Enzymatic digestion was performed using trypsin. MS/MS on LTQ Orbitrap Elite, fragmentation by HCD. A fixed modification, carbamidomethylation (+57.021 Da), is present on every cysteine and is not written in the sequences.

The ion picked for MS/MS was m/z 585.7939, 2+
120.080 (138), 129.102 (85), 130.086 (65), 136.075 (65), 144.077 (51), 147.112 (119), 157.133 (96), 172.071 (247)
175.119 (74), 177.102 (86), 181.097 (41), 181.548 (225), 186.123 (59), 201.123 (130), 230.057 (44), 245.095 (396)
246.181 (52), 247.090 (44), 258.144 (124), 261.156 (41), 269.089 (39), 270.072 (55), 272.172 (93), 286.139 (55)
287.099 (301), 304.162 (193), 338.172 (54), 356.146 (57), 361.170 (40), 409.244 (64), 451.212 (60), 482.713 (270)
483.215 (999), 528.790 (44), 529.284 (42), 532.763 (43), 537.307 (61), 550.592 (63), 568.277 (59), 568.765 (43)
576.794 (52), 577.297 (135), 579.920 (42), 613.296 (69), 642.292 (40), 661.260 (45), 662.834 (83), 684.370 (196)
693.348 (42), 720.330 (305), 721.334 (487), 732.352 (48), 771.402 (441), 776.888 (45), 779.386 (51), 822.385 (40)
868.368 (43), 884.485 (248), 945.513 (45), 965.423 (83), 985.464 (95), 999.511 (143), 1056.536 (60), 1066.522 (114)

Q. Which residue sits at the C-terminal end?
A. That is lysine (K).

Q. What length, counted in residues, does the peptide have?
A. It has 10 residues.

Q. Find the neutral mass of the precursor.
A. Computed: 1169.573 Da. Method: (m/z − 1.00728) × 2.

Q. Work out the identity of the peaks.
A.
147.112 y(1)
246.181 y(2)
409.244 y(3)
537.307 y(4)
684.370 y(5)
771.402 y(6)
884.485 y(7)
999.511 y(8)
1056.536 y(9)
172.071 b(2)
287.099 b(3)
129.102 y(1)-18
130.086 y(1)-17
269.089 b(3)-18
270.072 b(3)-17
144.077 a(2)
286.139 internal GDL
120.080 imm. F
136.075 imm. Y

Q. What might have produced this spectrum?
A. NGDLSFQYVK
Reliability: very high, 99%

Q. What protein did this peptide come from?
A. Glucosamine-6-phosphate deaminase 1 (Gnpda1, O88958), residues 58 to 67.

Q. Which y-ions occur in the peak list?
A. y1, y2, y3, y4, y5, y6, y7, y8 and y9.